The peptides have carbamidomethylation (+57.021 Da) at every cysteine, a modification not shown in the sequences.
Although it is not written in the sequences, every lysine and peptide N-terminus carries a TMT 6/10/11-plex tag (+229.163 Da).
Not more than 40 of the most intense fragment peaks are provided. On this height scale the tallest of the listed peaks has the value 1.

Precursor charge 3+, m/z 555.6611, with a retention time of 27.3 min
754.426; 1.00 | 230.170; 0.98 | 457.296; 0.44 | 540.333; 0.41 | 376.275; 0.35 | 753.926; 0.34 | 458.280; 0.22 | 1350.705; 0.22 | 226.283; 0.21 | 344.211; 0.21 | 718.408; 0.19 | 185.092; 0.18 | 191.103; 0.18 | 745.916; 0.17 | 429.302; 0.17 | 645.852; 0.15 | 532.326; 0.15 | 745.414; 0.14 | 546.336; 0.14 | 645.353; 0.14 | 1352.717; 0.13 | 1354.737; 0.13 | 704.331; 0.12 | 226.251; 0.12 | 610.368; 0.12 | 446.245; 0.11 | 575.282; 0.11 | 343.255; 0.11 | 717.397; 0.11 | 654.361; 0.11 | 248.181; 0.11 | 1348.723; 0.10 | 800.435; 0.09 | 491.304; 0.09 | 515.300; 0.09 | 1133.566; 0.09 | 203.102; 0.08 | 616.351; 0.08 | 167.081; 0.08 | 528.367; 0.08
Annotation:
- 376.275: y1
- 491.304: y2
- 610.368: y6 2+
- 446.245: b2
- 575.282: b3
- 704.331: b4
- 645.353: b7 2+
- 230.170: cleaved tag
- 645.852: b7 2+ 13C
Suggested sequence: SEEELKDK
Est. probability: 90%
PTMs: only the fixed ones
Intensity explained: 27%
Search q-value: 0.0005
Source protein: Small kinetochore-associated protein (KNSTRN, Q9Y448)
Protein positions: 171-178
Species: Homo sapiens

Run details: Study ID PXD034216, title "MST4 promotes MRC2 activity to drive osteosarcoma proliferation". Taxon: Homo sapiens. Sample details: strain: SaOS-2; material: osteosarcoma cells; tmt mix: MST4 overexpression and empty vector control, three replicates each. For digestion, trypsin was used. Instrument = Orbitrap Fusion; fragmentation = HCD.